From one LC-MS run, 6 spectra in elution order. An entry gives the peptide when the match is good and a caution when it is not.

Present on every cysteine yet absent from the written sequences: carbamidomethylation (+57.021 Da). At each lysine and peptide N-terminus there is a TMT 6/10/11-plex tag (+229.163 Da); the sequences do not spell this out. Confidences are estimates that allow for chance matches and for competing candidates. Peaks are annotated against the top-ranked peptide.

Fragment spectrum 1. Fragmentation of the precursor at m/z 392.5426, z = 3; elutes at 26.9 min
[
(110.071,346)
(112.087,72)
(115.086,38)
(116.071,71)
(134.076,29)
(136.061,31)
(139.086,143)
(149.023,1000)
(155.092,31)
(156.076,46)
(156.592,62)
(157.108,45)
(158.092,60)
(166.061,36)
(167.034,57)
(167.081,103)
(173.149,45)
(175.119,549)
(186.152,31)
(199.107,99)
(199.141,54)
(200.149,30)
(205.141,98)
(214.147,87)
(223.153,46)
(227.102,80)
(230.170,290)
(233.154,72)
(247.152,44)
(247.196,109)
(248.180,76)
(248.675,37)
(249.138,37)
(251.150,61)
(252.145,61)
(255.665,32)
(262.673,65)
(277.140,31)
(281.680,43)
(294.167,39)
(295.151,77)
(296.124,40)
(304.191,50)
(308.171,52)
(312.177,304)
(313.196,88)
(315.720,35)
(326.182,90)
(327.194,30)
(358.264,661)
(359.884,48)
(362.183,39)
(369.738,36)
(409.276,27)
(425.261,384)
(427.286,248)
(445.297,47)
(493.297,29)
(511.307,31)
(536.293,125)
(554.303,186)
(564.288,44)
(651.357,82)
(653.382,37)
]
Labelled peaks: none
Peptide: no peptide assigned
Precursor neutral mass: 1174.606 Da

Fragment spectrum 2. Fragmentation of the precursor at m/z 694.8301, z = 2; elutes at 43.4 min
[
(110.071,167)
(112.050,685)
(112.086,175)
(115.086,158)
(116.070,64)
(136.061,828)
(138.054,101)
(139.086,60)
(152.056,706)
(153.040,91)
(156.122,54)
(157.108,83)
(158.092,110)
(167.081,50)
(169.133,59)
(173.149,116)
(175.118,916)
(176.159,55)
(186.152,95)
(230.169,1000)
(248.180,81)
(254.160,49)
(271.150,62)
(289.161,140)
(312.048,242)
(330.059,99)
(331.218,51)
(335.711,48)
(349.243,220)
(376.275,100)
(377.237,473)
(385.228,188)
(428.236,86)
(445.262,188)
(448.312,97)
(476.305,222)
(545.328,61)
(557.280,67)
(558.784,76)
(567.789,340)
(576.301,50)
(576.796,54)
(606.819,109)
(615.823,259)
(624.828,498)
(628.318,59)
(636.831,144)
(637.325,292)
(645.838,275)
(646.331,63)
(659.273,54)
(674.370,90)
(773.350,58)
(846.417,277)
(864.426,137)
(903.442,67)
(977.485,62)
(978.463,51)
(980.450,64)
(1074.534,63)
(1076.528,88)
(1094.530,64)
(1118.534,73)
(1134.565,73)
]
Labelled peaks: none
Peptide: no confident match
Precursor neutral mass: 1387.646 Da

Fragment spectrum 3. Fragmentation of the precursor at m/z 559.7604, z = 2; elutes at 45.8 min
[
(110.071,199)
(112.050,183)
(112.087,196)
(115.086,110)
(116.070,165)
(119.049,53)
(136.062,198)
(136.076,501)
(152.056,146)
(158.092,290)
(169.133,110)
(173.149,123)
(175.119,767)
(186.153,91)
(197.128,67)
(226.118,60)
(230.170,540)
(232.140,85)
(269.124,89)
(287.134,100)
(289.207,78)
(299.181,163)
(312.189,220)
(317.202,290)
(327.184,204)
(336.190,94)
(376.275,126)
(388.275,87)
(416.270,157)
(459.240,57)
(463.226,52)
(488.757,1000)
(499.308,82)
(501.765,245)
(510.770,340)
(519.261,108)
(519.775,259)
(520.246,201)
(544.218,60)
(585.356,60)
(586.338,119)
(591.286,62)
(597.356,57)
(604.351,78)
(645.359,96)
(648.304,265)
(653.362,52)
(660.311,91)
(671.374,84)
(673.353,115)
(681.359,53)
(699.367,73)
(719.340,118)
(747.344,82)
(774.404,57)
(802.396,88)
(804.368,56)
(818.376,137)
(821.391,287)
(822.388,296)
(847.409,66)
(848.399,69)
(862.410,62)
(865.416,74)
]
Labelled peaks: 175.119 = y1 +R, 317.202 = b1 +S, 416.270 = b2 +V, 158.092 = y1-NH3, 287.134 = y2-NH3, 499.308 = b3-H3PO4, 586.338 = b4-H3PO4, 289.207 = a1, 388.275 = a2, 510.770 = parent-H3PO4++, 112.087 = immonium R-NH3, 230.170 = whole tag
Peptide: SVT(+79.97)SMER (confidence 0.45) / SVTS(+79.97)MER (confidence 0.20) / anything else (confidence 0.35)
Precursor neutral mass: 1117.506 Da

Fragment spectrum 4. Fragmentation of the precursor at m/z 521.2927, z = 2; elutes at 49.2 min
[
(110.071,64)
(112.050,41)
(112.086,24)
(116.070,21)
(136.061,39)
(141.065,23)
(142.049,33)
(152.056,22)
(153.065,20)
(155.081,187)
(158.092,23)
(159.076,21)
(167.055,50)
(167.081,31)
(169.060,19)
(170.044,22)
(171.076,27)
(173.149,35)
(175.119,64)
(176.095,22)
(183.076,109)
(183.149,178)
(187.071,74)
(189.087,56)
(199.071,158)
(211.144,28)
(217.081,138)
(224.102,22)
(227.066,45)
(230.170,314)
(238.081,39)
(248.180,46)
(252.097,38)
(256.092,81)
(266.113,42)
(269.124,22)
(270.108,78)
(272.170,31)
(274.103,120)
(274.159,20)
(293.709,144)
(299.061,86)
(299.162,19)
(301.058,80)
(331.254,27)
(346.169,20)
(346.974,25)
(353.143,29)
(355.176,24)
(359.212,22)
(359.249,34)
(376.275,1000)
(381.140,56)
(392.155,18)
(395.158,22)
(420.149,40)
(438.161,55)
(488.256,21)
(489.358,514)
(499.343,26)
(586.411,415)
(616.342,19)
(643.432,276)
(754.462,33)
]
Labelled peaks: none
Peptide: no confident match
Precursor neutral mass: 1040.571 Da

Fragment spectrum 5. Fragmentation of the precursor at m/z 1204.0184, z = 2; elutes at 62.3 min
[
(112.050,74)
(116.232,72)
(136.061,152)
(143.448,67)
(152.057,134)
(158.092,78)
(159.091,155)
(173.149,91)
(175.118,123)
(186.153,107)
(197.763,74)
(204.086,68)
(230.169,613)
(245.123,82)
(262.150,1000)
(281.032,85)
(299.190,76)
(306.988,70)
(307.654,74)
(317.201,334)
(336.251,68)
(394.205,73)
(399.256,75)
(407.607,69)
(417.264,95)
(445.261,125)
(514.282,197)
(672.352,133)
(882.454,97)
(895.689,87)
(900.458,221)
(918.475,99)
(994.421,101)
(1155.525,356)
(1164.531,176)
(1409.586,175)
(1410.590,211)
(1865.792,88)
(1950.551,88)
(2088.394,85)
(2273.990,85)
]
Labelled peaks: 175.118 = y1 +R, 262.150 = y2 +S, 994.421 = y9, 1409.586 = y14, 317.201 = b1 +S, 445.261 = b2 +Q, 158.092 = y1-NH3, 245.123 = y2-NH3, 514.282 = b3-H3PO4, 672.352 = b5-H3PO4, 900.458 = b7-H3PO4, 417.264 = a2, 159.091 = immonium W, 230.169 = whole tag, 1410.590 = y14 isotope
Peptide: SQS(+79.97)GTLDGESAAWSASGEDSR (confidence 0.70) / SQSGT(+79.97)LDGESAAWSASGEDSR (confidence 0.15)
Precursor neutral mass: 2406.022 Da

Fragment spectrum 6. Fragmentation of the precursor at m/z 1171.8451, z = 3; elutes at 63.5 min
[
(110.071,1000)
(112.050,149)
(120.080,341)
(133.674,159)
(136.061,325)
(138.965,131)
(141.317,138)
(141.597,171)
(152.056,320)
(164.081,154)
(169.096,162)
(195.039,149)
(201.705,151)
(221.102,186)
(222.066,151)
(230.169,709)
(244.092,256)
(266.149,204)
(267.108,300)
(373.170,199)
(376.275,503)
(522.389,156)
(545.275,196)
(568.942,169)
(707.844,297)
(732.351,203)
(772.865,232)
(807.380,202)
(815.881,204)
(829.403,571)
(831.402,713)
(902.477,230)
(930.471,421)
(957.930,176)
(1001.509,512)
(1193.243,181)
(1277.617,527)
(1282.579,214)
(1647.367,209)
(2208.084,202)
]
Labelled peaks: none
Peptide: unassigned
Precursor neutral mass: 3512.513 Da

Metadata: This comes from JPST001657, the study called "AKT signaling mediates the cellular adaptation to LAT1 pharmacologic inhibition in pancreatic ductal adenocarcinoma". The analysed material came from Homo sapiens. Cell lysates digested, labelled with tandem mass tags, phosphopeptides enriched by immobilized metal affinity chromatography (stepwise elution fractions); LC-MS/MS on a Q Exactive with MS2-based TMT quantitation. Protease for the digest: trypsin. The instrument used was Q Exactive.